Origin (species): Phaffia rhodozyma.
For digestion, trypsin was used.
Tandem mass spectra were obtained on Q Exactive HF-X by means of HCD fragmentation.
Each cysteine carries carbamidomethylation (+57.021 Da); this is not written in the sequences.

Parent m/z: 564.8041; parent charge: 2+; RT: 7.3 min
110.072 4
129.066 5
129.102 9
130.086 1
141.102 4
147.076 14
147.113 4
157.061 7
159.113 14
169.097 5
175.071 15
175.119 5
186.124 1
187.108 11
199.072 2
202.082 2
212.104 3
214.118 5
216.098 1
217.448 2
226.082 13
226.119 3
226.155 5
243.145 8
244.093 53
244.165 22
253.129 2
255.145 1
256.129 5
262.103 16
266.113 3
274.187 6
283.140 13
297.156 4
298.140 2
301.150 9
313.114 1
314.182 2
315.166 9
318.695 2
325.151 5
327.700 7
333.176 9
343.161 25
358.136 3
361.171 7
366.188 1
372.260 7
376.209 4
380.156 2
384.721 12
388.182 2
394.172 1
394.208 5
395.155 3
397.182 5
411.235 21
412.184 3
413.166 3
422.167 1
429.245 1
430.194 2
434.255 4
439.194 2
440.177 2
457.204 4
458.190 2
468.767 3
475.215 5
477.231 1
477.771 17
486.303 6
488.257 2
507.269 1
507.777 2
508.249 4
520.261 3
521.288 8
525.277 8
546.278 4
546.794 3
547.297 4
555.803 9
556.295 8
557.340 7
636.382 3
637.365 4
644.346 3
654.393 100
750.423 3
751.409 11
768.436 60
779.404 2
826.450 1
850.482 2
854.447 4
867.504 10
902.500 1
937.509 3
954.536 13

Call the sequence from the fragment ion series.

The precursor ion (m/z 564.8041, charge 2+) has a neutral mass of 1127.594 Da.

The y-ion series, read from the C-terminus, with a start of 19.018 (water plus a proton):
y1 147.113: +128.095 = K
y2 244.165: +97.052 = P
y3 372.260: +128.095 = K
y4 486.303: +114.043 = N
y5 557.340: +71.037 = A
y6 654.393: +97.053 = P
y7 768.436: +114.043 = N
y8 867.504: +99.068 = V
y9 954.536: +87.032 = S
Subtracting the last y ion from MH+: 174.06 = possibly S + S

b-ion ladder, read starting at the N-terminus, from a single proton (1.007):
b2 175.071: +174.064 = possibly S + S
b3 262.103: +87.032 = S
b4 361.171: +99.068 = V
b5 475.215: +114.044 = N

So far the sequence reads [gap 174.064]SVNPANKPK, with masses in place of the unread parts.

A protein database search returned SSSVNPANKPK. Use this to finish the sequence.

SS weighs 174.064, for the gap of 174.064.
Peptide mass: 1127.593 Da (calculated).

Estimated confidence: very high, 99%
Fragment annotation:
y1-H2O+	129.102
y1-NH3+	130.086
int PA-CO	141.102
a2+	147.076
y1+	147.113
b2-H2O+	157.061
int SV-CO	159.113
int PA	169.097
b2+	175.071
int VN-CO	186.124
int SV	187.108
int NP	212.104
int VN	214.118
y2-H2O+	226.155
int NK	243.145
b3-H2O+	244.093
y2+	244.165
b3+	262.103
int NPA	283.140
int SVN	301.150
int ANK	314.182
y6++	327.700
a4+	333.176
b4-H2O+	343.161
b4+	361.171
y3+	372.260
y7-NH3++	376.209
y7++	384.721
int SSVN	388.182
int NPAN	397.182
int PANK	411.235
y8++	434.255
b5-H2O+	457.204
b5-NH3+	458.190
y9-H2O++	468.767
b5+	475.215
y9++	477.771
y4+	486.303
y10++	521.288
precursor-H2O++	555.803
precursor-NH3++	556.295
y5+	557.340
y6-NH3+	637.365
y6+	654.393
y7-NH3+	751.409
y7+	768.436
y8-NH3+	850.482
y8+	867.504
y9-NH3+	937.509
y9+	954.536